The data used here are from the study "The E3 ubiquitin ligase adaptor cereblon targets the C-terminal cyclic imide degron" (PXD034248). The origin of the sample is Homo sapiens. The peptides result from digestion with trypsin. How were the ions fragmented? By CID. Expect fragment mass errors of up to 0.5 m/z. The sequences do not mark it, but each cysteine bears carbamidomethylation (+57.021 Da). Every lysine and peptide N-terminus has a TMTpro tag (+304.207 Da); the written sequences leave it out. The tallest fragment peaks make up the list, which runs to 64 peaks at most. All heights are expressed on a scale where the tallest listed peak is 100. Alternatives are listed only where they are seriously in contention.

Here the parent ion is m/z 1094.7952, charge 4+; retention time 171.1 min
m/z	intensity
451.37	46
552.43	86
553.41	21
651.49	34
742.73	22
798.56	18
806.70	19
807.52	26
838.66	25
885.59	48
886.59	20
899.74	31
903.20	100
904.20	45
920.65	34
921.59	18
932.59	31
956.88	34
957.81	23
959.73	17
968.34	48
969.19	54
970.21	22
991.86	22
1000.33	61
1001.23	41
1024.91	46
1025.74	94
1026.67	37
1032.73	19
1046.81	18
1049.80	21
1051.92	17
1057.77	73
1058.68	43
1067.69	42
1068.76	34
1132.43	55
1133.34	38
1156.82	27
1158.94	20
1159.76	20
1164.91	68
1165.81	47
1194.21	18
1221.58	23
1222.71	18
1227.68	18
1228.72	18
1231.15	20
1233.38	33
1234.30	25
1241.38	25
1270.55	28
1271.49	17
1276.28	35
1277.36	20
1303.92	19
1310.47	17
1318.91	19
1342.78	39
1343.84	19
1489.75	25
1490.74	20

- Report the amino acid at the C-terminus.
  The residue is lysine (K).

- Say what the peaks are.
  451.37 y1 | 552.43 y2 | 651.49 y3 | 798.56 y4 | 885.59 y5 | 742.73 y11++ | 806.70 y12++ | 899.74 y14++ | 1057.77 y17++ | 1164.91 y19++ | 1221.58 y20++ | 807.52 b5 | 920.65 b6 | 1067.69 b7 | 1227.68 b8 | 1342.78 b9 | 1489.75 b10 | 838.66 b12++ | 1132.43 b17++ | 1233.38 b19++ | 1318.91 b21++ | 553.41 y2 isotope | 886.59 y5 isotope | 921.59 b6 isotope | 1068.76 b7 isotope | 1228.72 b8 isotope | 1343.84 b9 isotope | 1490.74 b10 isotope

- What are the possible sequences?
  GLFGQLFCDFGEEMILTDSNGEQPLSAMVSM(+15.99)VTK
Reliability: probable

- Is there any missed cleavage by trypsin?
  No missed cleavages.

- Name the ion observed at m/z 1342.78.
  m/z 1342.78 is labelled b9, which refers to the first 9 residues (GLFGQLFCD), charge 1+.